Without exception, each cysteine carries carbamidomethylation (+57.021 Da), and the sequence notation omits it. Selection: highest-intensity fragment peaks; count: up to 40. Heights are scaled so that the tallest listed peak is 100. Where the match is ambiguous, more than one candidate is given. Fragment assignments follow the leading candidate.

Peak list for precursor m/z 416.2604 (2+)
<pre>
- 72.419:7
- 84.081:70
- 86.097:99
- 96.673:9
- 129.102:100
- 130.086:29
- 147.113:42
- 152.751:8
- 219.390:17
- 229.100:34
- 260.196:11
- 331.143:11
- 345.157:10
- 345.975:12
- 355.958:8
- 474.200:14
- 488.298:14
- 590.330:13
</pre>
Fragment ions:
| m/z | ion |
|---|---|
| 147.113 | y1 +K |
| 260.196 | y2 +I |
| 590.330 | y5 +GIC |
| 129.102 | y1-H2O |
| 130.086 | y1-NH3 |
| 331.143 | int(GIC) |
| 84.081 | K-NH3 immonium |
| 86.097 | L/I immonium |
Ranked matches:
#1 KIGICIK	99%
Modified residues: only the fixed ones
Molecular formula: C37H70N10O9S
Intensity explained: 74%
Order taken from the database: K1-I2, G3-C5

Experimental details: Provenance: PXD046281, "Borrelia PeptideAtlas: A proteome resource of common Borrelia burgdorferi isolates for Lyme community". organism=Borreliella burgdorferi. Experimental condition: strain: B31-5A4; method: Q Exactive.